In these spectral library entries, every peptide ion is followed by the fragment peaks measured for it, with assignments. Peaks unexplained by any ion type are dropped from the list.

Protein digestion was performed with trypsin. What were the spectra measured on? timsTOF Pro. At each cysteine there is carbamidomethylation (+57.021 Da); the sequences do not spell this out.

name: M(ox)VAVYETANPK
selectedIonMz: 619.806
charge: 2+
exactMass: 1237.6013
moz: [219.115, 247.109, 254.148, 318.150, 358.215, 417.214, 429.248, 465.194, 488.247, 530.292, 587.807, 641.321, 659.334, 822.396, 904.453, 921.469, 992.502, 1091.568]
rel_int: [126, 89, 58, 144, 159, 67, 68, 117, 59, 278, 151, 53, 455, 1000, 79, 480, 795, 73]
annotation: ["a2", "b2", "b3-CH4SO", "b3", "y3", "b4", "y4", "internal YETA", "y9-NH3^2", "y5", "parent-CH4SO^2", "y6-H2O", "y6", "y7", "y8-NH3", "y8", "y9", "y10"]
Est. probability: 0.99

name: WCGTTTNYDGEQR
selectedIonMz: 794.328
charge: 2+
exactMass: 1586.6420
moz: [302.095, 319.120, 347.116, 404.135, 489.241, 505.183, 588.220, 604.267, 767.333, 785.321, 864.347, 881.372, 964.408, 982.421, 1083.471, 1184.506, 1241.538, 1587.648]
rel_int: [27, 185, 140, 37, 62, 35, 47, 126, 167, 67, 22, 146, 27, 233, 100, 26, 354, 1000]
annotation: ["internal DGE", "a2", "b2", "b3", "y4", "b4", "b5-H2O", "y5", "y6", "parent-H2O^2", "y7-NH3", "y7", "y8-H2O", "y8", "y9", "y10", "y11", "parent"]
Est. probability: 0.99

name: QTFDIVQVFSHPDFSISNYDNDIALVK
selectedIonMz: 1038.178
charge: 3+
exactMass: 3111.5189
moz: [230.113, 430.305, 474.198, 475.181, 492.207, 543.385, 560.269, 577.296, 587.283, 588.265, 605.293, 642.818, 704.359, 772.448, 814.397, 831.405, 887.474, 905.942, 931.490, 1050.533, 1164.586, 1251.621, 1302.639, 1643.768, 1731.799, 1861.906, 1930.936, 1947.937, 2034.964, 2044.975, 2182.038, 2226.051, 2281.101, 2391.138, 2409.164, 2490.219, 2491.198, 2508.234, 2603.293, 2621.326, 2736.346, 2754.255, 2883.417, 2984.455, 3112.519]
rel_int: [22, 16, 18, 102, 32, 15, 68, 14, 17, 103, 55, 15, 46, 28, 32, 35, 47, 42, 22, 30, 32, 57, 14, 20, 15, 18, 17, 42, 78, 25, 197, 23, 134, 70, 296, 21, 36, 372, 17, 87, 68, 15, 149, 31, 1000]
annotation: ["b2", "y4", "b4-H2O", "b4-NH3", "b4", "y5", "internal PDFSI", "a5", "b5-H2O", "b5-NH3", "b5", "b11-H2O^2", "b6", "y7", "b7-H2O", "b14^2", "y8", "y16^2", "b8", "y9", "y10", "y11", "b11", "b14-H2O", "b15-NH3", "b16", "b17-H2O", "y17", "y18", "b18-H2O", "y19", "b19", "y20", "y21-H2O", "y21", "y22-H2O", "y22-NH3", "y22", "y23-H2O", "y23", "y24", "b24", "y25", "y26", "parent"]
Est. probability: 0.99